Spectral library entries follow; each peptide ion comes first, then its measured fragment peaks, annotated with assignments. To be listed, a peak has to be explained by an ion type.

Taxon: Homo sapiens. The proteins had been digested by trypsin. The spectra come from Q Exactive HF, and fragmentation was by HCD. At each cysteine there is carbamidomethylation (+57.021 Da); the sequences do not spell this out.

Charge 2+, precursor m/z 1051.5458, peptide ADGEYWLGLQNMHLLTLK
m/z 147.113 intensité 284 <y1> / m/z 159.091 intensité 323 <immonium W> / m/z 187.071 intensité 368 <b2> / m/z 244.093 intensité 198 <b3> / m/z 260.197 intensité 134 <y2> / m/z 302.100 intensité 253 <DGE internal> / m/z 355.125 intensité 170 <b4-H2O> / m/z 361.245 intensité 280 <y3> / m/z 373.136 intensité 333 <b4> / m/z 465.162 intensité 132 <DGEY internal>
m/z 474.328 intensité 189 <y4> / m/z 508.207 intensité 174 <a5> / m/z 536.204 intensité 319 <b5> / m/z 587.412 intensité 154 <y5> / m/z 694.278 intensité 145 <a6> / m/z 722.283 intensité 239 <b6> / m/z 724.467 intensité 228 <y6> / m/z 835.362 intensité 120 <b7> / m/z 969.551 intensité 176 <y8> / m/z 1080.584 intensité 156 <y9-NH3>
m/z 1097.610 intensité 192 <y9> / m/z 1210.678 intensité 146 <y10> / m/z 1250.705 intensité 133 <y11-NH3> / m/z 1267.721 intensité 999 <y11> / m/z 1380.813 intensité 508 <y12> / m/z 1566.870 intensité 236 <y13>
Match probability: 99%

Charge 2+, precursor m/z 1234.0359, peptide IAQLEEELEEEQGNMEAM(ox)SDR
m/z 175.119 intensité 468 <y1> / m/z 185.128 intensité 228 <b2> / m/z 200.103 intensité 257 <AQ internal> / m/z 243.134 intensité 267 <LE internal> / m/z 259.092 intensité 209 <EE internal> / m/z 313.187 intensité 999 <b3> / m/z 372.177 intensité 255 <LEE internal> / m/z 377.178 intensité 361 <y3> / m/z 442.228 intensité 243 <AQLE internal> / m/z 501.216 intensité 197 <LEEE internal>
m/z 524.215 intensité 215 <y4> / m/z 531.250 intensité 212 <y5-CH4SO> / m/z 555.317 intensité 239 <b5> / m/z 595.248 intensité 370 <y5> / m/z 684.356 intensité 189 <b6> / m/z 724.291 intensité 278 <y6> / m/z 813.398 intensité 444 <b7> / m/z 855.330 intensité 214 <y7> / m/z 926.490 intensité 175 <b8> / m/z 962.399 intensité 396 <y9-CH4SO>
m/z 1026.396 intensité 608 <y9> / m/z 1090.452 intensité 218 <y10-CH4SO> / m/z 1154.456 intensité 401 <y10> / m/z 1219.501 intensité 308 <y11-CH4SO> / m/z 1283.499 intensité 436 <y11> / m/z 1348.542 intensité 390 <y12-CH4SO> / m/z 1412.539 intensité 451 <y12> / m/z 1477.589 intensité 348 <y13-CH4SO> / m/z 1541.587 intensité 483 <y13> / m/z 1590.661 intensité 244 <y14-CH4SO>
m/z 1654.658 intensité 366 <y14> / m/z 1783.713 intensité 160 <y15> / m/z 1848.759 intensité 225 <y16-CH4SO> / m/z 1912.743 intensité 236 <y16>
Match probability: 98%

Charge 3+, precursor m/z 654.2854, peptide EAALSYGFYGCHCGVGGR
m/z 136.076 intensité 999 <immonium Y> / m/z 143.082 intensité 69 <AA internal> / m/z 157.134 intensité 266 <AL-CO internal> / m/z 173.092 intensité 571 <a2> / m/z 173.128 intensité 78 <LS-CO internal> / m/z 175.119 intensité 261 <y1> / m/z 177.102 intensité 157 <GF-CO internal> / m/z 183.076 intensité 268 <b2-H2O> / m/z 183.112 intensité 177 <LS-H2O internal> / m/z 185.128 intensité 96 <AL internal>
m/z 201.087 intensité 628 <b2> / m/z 201.122 intensité 173 <LS internal> / m/z 205.098 intensité 71 <GF internal> / m/z 221.090 intensité 74 <YG internal> / m/z 223.108 intensité 493 <SY-CO internal> / m/z 251.103 intensité 193 <SY internal> / m/z 254.113 intensité 287 <b3-H2O> / m/z 272.124 intensité 522 <b3> / m/z 289.162 intensité 416 <y3> / m/z 308.124 intensité 255 <SYG internal>
m/z 368.160 intensité 92 <YGF internal> / m/z 445.252 intensité 295 <y5> / m/z 454.228 intensité 66 <b5-H2O> / m/z 605.282 intensité 436 <y6> / m/z 742.337 intensité 403 <y7> / m/z 902.377 intensité 154 <y8> / m/z 959.391 intensité 726 <y9> / m/z 1122.458 intensité 388 <y10> / m/z 1326.538 intensité 152 <y12>
Match probability: 99%

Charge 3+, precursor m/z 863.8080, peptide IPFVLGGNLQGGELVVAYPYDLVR
m/z 187.072 intensité 204 <GE internal> / m/z 199.143 intensité 79 <VV internal> / m/z 244.093 intensité 513 <GGE internal> / m/z 344.197 intensité 80 <PFV internal> / m/z 357.178 intensité 65 <GGEL internal> / m/z 358.217 intensité 93 <b3> / m/z 387.272 intensité 287 <y3> / m/z 457.278 intensité 122 <b4> / m/z 570.367 intensité 78 <b5> / m/z 762.414 intensité 999 <y6>
m/z 798.451 intensité 311 <b8> / m/z 911.528 intensité 341 <b9> / m/z 925.476 intensité 961 <y7> / m/z 996.514 intensité 866 <y8> / m/z 1039.596 intensité 415 <b10> / m/z 1095.586 intensité 801 <y9> / m/z 1194.641 intensité 292 <y10> / m/z 1282.682 intensité 738 <b13>
Match probability: 99%